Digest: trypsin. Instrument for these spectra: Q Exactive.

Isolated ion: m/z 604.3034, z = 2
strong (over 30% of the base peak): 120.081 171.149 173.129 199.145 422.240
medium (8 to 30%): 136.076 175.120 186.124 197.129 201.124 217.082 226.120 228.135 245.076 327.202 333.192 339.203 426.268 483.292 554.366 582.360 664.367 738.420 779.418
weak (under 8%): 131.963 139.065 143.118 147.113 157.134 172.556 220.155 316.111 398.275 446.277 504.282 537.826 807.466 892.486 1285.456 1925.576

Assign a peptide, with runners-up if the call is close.
1) EDALDFALWK - 99%

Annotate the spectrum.
m/z 147.11: y1
m/z 333.19: y2
m/z 446.28: y3
m/z 779.42: y6
m/z 892.49: y7
m/z 245.08: b2
m/z 316.11: b3
m/z 217.08: a2
m/z 120.08: immonium F

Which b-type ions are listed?
b2 and b3.

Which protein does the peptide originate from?
Cysteine--tRNA ligase (cysS, Q06752), residues 176 to 185.

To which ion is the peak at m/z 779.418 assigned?
m/z 779.418 = y6; the last 6 residues (DFALWK), charge 1+.

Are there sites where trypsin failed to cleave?
Zero.